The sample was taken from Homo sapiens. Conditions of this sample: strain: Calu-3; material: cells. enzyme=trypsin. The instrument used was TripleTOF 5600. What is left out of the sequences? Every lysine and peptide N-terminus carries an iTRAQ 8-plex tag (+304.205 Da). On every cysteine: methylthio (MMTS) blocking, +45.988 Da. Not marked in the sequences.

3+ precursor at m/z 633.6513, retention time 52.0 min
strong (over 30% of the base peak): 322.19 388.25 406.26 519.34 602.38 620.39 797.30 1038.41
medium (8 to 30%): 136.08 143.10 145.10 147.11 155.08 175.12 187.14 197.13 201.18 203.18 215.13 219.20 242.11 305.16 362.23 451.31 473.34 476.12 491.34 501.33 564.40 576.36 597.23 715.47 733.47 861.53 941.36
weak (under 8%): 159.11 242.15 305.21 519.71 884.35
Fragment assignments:
- 155.08: internal PG
- 175.12: y(1)
- 305.16: y(2)-17
- 305.21: tag ion
- 322.19: y(2)
- 406.26: b(1)
- 491.34: a(2)
- 501.33: b(2)-18
- 519.34: b(2)
- 519.71: y(9)(2+)
- 602.38: b(3)-18
- 620.39: b(3)
- 715.47: b(4)-18
- 733.47: b(4)
- 797.30: y(6)
- 861.53: b(5)
- 884.35: y(7)
- 941.36: y(8)
- 1038.41: y(9)
Rank 1: TITLQPGSPCNDFR (confident)
Modified residues: only the fixed ones
Chemical formula: C74[13C]7H131N22[15N]O25S2
Cleavages seen: 10 of 13
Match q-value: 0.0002
Measured neutral mass: 1897.932 Da
Residues whose order the peaks leave open: P9-D12